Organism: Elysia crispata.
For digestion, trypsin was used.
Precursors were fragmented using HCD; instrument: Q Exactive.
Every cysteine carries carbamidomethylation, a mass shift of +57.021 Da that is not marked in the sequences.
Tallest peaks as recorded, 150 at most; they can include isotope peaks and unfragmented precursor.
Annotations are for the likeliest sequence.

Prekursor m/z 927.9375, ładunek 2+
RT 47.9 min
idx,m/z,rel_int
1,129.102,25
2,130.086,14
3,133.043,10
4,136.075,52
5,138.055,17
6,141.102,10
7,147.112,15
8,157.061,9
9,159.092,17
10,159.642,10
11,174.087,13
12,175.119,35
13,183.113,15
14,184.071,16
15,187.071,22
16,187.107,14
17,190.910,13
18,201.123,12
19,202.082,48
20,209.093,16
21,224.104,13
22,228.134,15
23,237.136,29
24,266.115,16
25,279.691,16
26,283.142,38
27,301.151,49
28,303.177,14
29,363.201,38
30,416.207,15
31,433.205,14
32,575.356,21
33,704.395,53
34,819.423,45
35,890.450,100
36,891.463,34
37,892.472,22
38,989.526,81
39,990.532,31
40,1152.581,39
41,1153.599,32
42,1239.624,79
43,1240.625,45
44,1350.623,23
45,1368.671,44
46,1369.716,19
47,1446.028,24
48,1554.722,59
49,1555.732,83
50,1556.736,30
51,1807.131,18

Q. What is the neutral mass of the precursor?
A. It is 1853.860 Da, since (m/z − 1.00728) × 2 gives that value.

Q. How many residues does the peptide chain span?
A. 17 residues long.

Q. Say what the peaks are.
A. 175.119: y1; 363.201: y3; 575.356: y5; 704.395: y6; 819.423: y7; 890.450: y8; 989.526: y9; 1152.581: y10; 1239.624: y11; 1368.671: y12; 1554.722: y14; 202.082: b2; 301.151: b3; 184.071: b2-H2O; 283.142: b3-H2O; 174.087: a2; 183.113: internal VT-H2O; 187.071: internal GE; 187.107: internal SV; 201.123: internal VT; 136.075: imm. Y; 990.532: y9 isotope; 1240.625: y11 isotope; 1555.732: y14 isotope; 1556.736: y14 2nd isotope

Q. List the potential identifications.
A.
- NSVGEESYVADEIVTSR [almost certain, 99%]